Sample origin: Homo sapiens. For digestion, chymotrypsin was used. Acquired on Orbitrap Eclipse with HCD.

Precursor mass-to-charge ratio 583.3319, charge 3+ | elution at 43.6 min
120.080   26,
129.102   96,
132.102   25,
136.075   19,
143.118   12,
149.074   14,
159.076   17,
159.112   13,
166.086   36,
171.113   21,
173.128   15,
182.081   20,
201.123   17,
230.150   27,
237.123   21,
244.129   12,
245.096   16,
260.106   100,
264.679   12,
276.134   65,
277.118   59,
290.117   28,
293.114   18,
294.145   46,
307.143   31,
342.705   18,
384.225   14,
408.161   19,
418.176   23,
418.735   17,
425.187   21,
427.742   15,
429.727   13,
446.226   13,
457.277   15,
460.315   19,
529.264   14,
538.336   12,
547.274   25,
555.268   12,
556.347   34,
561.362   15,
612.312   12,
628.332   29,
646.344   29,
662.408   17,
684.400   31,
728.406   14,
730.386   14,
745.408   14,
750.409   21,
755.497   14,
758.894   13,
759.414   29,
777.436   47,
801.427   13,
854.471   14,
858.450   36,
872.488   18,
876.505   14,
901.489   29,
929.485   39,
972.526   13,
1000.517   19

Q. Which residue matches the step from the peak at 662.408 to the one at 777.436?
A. Gap of 115.028 observed, consistent with residue mass 115.027 for aspartate (D).

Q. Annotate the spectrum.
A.
| m/z | ion |
|---|---|
| 132.102 | y1 |
| 460.315 | y4 |
| 561.362 | y5 |
| 662.408 | y6 |
| 777.436 | y7 |
| 876.505 | y8 |
| 171.113 | b2 |
| 457.277 | b5 |
| 556.347 | b6 |
| 684.400 | b7 |
| 342.705 | b7(2+) |
| 872.488 | b9 |
| 759.414 | b15(2+) |
| 538.336 | b6-H2O |
| 384.225 | b8-H2O(2+) |
| 854.471 | b9-H2O |
| 427.742 | b9-H2O(2+) |
| 750.409 | b15-H2O(2+) |
| 143.118 | a2 |
| 446.226 | int(DTTK) |

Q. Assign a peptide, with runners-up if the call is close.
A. VAKGTVQTSVDTTKTVL
Confidence: confident

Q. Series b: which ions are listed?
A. b2, b5, b6, b7, b9 and b15.

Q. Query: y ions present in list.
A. y1, y4, y5, y6, y7 and y8.

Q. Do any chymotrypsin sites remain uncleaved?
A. No, none.